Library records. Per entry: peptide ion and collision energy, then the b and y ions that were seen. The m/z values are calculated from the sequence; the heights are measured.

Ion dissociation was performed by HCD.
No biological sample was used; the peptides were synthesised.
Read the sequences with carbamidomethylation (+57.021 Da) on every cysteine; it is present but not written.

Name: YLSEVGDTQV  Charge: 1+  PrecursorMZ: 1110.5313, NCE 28
[246.145:28] <y2>,
[277.155:41] <b2>,
[347.193:35] <y3>,
[364.187:21] <b3>,
[493.229:100] <b4>,
[519.241:35] <y5>,
[592.298:49] <b5>,
[618.309:89] <y6>,
[649.319:21] <b6>,
[764.346:59] <b7>,
[834.384:18] <y8>,
[865.394:43] <b8>,
[993.452:39] <b9>

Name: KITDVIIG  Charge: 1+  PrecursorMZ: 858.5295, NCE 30
[242.186:9] <b2>,
[343.234:13] <b3>,
[458.261:37] <b4>,
[557.329:77] <b5>,
[670.413:100] <b6>,
[783.497:50] <b7>

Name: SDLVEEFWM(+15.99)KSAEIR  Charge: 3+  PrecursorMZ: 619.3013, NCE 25
[175.119:1] <y1>,
[203.066:12] <b2>,
[288.203:5] <y2>,
[316.150:29] <b3>,
[352.208:1] <y6^2+>,
[415.219:8] <b4>,
[417.246:2] <y3>,
[425.726:1] <y7^2+>,
[488.283:3] <y4>,
[518.766:4] <y8^2+>,
[544.261:2] <b5>,
[575.315:3] <y5>,
[592.300:9] <y9^2+>,
[656.821:17] <y10^2+>,
[703.410:1] <y6>,
[721.343:100] <y11^2+>,
[770.877:68] <y12^2+>,
[827.419:31] <y13^2+>,
[850.445:1] <y7>,
[884.932:4] <y14^2+>

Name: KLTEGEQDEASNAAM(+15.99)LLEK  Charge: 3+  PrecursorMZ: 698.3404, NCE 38
[147.113:48] <y1>,
[242.186:21] <b2>,
[276.155:36] <y2>,
[343.234:18] <b3>,
[389.239:41] <y3>,
[472.277:23] <b4>,
[502.324:32] <y4>,
[529.298:12] <b5>,
[649.359:35] <y5>,
[658.341:38] <b6>,
[687.313:17] <b13^2+>,
[720.396:71] <y6>,
[786.399:23] <b7>,
[791.433:35] <y7>,
[901.426:100] <b8>,
[905.476:24] <y8>,
[992.508:36] <y9>,
[1030.469:42] <b9>,
[1101.506:21] <b10>,
[1188.538:8] <b11>

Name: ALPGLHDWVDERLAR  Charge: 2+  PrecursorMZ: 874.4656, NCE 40
[175.119:100] <y1>,
[185.128:16] <b2>,
[246.156:17] <y2>,
[339.203:22] <b4>,
[359.240:36] <y3>,
[515.341:20] <y4>,
[522.783:59] <y8^2+>,
[580.296:6] <y9^2+>,
[589.346:4] <b6>,
[644.384:66] <y5>,
[648.826:24] <y10^2+>,
[695.349:6] <b12^2+>,
[704.373:16] <b7>,
[705.368:8] <y11^2+>,
[733.879:12] <y12^2+>,
[759.411:12] <y6>,
[782.405:92] <y13^2+>,
[858.479:7] <y7>,
[1044.558:26] <y8>,
[1104.547:5] <b10>,
[1159.585:7] <y9>,
[1296.644:5] <y10>,
[1389.691:6] <b12>

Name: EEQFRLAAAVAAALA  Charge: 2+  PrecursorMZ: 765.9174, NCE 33
[203.139:19] <y2>,
[259.092:2] <b2>,
[274.176:3] <y3>,
[345.213:1] <y4>,
[387.151:1] <b3>,
[416.250:2] <y5>,
[437.725:3] <b7^2+>,
[473.243:22] <b8^2+>,
[508.762:100] <b9^2+>,
[558.296:88] <b10^2+>,
[593.814:68] <b11^2+>,
[629.333:12] <b12^2+>,
[664.852:1] <b13^2+>,
[690.321:3] <b5>,
[803.405:2] <b6>,
[874.442:7] <b7>,
[945.479:11] <b8>,
[1016.516:50] <b9>,
[1115.584:20] <b10>,
[1186.621:14] <b11>,
[1257.659:12] <b12>,
[1328.696:22] <b13>

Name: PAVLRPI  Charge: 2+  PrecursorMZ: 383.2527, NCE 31
[169.097:27] <b2>,
[229.155:15] <y2>,
[268.166:4] <b3>,
[385.256:8] <y3>,
[498.340:24] <y4>,
[597.408:56] <y5>,
[668.445:100] <y6>

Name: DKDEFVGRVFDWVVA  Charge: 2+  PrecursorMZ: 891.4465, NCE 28
[189.123:11] <y2>,
[244.129:4] <b2>,
[288.192:2] <y3>,
[359.156:3] <b3>,
[488.199:4] <b4>,
[635.267:4] <b5>,
[654.815:14] <b11^2+>,
[747.854:59] <b12^2+>,
[797.388:100] <b13^2+>,
[833.933:2] <y14^2+>,
[846.923:47] <b14^2+>,
[947.458:3] <b8>,
[1046.526:6] <b9>,
[1048.557:8] <y9>,
[1147.626:5] <y10>,
[1193.595:7] <b10>,
[1294.694:3] <y11>,
[1308.622:10] <b11>,
[1423.737:2] <y12>,
[1494.701:8] <b12>,
[1538.764:4] <y13>,
[1593.770:9] <b13>

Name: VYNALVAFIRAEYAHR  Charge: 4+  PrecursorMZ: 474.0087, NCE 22
[263.139:16] <b2>,
[377.182:6] <b3>,
[383.215:1] <y3>,
[388.209:4] <y9^3+>,
[411.888:11] <y10^3+>,
[444.911:8] <y11^3+>,
[448.219:14] <b4>,
[451.733:2] <y7^2+>,
[482.605:5] <y12^3+>,
[506.284:5] <y13^3+>,
[508.275:11] <y8^2+>,
[544.299:17] <y14^3+>,
[546.278:1] <y4>,
[561.303:15] <b5>,
[581.809:39] <y9^2+>,
[598.653:12] <y15^3+>,
[617.328:100] <y10^2+>,
[660.372:5] <b6>,
[666.862:72] <y11^2+>,
[723.404:35] <y12^2+>,
[731.409:1] <b7>,
[758.923:11] <y13^2+>,
[815.944:3] <y14^2+>

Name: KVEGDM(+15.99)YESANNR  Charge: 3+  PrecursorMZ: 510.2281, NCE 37
[175.119:9] <y1>,
[228.171:3] <b2>,
[289.162:5] <y2>,
[338.652:4] <b6^2+>,
[357.213:5] <b3>,
[403.205:18] <y3>,
[414.235:2] <b4>,
[474.242:21] <y4>,
[529.262:32] <b5>,
[561.274:100] <y5>,
[676.297:20] <b6>,
[690.317:22] <y6>,
[839.360:6] <b7>,
[853.380:6] <y7>

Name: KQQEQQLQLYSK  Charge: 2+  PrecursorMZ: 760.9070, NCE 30
[147.113:27] <y1>,
[234.145:100] <y2>,
[257.161:9] <b2>,
[385.219:9] <b3>,
[397.208:82] <y3>,
[506.265:27] <b8^2+>,
[510.292:45] <y4>,
[562.807:18] <b9^2+>,
[638.351:27] <y5>,
[687.854:36] <b11^2+>,
[751.435:27] <y6>,
[770.379:18] <b6>,
[879.493:9] <y7>,
[883.463:27] <b7>,
[1007.552:18] <y8>,
[1011.522:36] <b8>,
[1124.606:55] <b9>,
[1136.595:27] <y9>,
[1264.653:36] <y10>,
[1287.669:45] <b10>,
[1392.712:9] <y11>